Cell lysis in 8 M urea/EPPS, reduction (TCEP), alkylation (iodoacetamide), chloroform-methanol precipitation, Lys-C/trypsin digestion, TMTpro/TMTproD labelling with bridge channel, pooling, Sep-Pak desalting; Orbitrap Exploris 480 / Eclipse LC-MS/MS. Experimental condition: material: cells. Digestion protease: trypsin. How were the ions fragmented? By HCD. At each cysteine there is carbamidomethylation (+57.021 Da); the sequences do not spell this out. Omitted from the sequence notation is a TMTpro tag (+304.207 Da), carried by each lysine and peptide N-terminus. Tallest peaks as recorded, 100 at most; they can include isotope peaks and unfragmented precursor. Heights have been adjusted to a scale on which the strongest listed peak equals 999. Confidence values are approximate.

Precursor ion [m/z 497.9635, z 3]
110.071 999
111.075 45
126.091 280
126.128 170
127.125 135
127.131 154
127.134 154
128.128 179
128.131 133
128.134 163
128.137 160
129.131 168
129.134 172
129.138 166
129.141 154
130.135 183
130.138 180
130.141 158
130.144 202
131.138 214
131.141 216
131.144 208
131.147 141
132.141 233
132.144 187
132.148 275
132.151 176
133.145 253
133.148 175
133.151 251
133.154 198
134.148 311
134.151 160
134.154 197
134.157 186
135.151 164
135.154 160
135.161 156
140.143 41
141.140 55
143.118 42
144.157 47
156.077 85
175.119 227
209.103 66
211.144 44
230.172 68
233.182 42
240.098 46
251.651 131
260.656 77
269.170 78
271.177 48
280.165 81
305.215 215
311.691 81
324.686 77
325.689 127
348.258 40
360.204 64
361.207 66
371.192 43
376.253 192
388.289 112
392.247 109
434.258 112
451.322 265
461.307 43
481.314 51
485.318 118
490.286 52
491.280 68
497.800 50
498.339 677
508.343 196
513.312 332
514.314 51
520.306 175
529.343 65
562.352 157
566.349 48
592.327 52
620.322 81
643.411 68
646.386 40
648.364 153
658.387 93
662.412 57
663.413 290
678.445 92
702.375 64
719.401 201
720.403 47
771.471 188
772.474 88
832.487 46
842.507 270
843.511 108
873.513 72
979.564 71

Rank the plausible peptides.
AHHALEQLIR, 99%

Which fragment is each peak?
110.071: immonium H, 111.075: immonium H 13C, 126.128: reporter ion, 127.125: reporter ion, 127.131: reporter ion, 127.134: reporter ion, 128.128: reporter ion, 128.131: reporter ion, 128.134: reporter ion, 128.137: reporter ion, 129.131: reporter ion, 129.134: reporter ion, 129.138: reporter ion, 129.141: reporter ion, 130.135: reporter ion, 130.138: reporter ion, 130.141: reporter ion, 130.144: reporter ion, 131.138: reporter ion, 131.141: reporter ion, 131.144: reporter ion, 131.147: reporter ion, 132.141: reporter ion, 132.144: reporter ion, 132.148: reporter ion, 132.151: reporter ion, 133.145: reporter ion, 133.148: reporter ion, 133.151: reporter ion, 133.154: reporter ion, 134.148: reporter ion, 134.151: reporter ion, 134.154: reporter ion, 134.157: reporter ion, 135.151: reporter ion, 135.154: reporter ion, 135.161: reporter ion, 175.119: y1, 271.177: y2-NH3, 305.215: whole tag, 325.689: b3²⁺, 348.258: a1, 361.207: b4²⁺, 371.192: internal-LEQ, 376.253: b1, 485.318: a2, 490.286: y8²⁺, 513.312: b2, 514.314: b2 13C, 529.343: y4, 658.387: y5, 771.471: y6, 772.474: y6 13C, 842.507: y7, 843.511: y7 13C, 979.564: y8

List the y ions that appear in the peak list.
y1, y4, y5, y6, y7 and y8.